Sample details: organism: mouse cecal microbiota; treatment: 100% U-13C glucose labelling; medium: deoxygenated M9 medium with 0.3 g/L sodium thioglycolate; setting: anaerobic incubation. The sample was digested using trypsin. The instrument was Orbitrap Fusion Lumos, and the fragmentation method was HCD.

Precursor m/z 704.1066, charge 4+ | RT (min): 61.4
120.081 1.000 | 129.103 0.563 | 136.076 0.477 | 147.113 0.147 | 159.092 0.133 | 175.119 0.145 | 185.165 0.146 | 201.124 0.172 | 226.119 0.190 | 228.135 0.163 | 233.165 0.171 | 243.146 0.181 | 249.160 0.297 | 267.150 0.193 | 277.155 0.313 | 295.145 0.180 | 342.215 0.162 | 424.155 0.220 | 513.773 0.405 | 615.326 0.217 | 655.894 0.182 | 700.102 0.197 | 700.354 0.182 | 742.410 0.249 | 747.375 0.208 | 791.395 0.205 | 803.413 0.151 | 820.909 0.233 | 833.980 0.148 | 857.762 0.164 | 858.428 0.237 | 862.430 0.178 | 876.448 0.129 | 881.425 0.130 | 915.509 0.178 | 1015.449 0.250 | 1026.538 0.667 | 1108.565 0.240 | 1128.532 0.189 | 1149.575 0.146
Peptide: NKVQDYADKFGVQFFPGEKPWGQK, 90%
Modifications: none; Elemental formula: C132H189N33O36; Theoretical neutral mass: 2812.3973 Da; Precursor error: -0.0 ppm; Explained intensity: 56%; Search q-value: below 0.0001
Annotation:
y(1)	147.113
y(5)	615.326
y(9)	1026.538
y(9) 2+	513.773
y(15) 2+	876.448
y(22) 3+	857.762
b(2)	243.146
b(3)	342.215
b(13) 2+	747.375
b(14) 2+	820.909
y(1)-H2O	129.103
b(2)-NH3	226.119
internal VQ	228.135
internal FF-CO	267.150
internal FF	295.145
imm. F	120.081
imm. Y	136.076
imm. W	159.092